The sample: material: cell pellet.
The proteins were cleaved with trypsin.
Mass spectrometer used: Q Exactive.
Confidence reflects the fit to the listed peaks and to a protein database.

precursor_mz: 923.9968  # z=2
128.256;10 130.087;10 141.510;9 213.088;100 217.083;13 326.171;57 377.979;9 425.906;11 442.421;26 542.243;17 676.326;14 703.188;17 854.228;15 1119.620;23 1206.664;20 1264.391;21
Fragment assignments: y1-NH3 130.087; b2 217.083; internal-PDL 326.171; b5 542.243; y10 1119.620; y11 1206.664
Hits:
- TDPDLVSLGTFEQIALK - 90%
Mods: none | Elemental formula: C83H135N19O28 | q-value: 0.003 | Residues the ladder does not order: T1-D2, P3-L5, L8-K17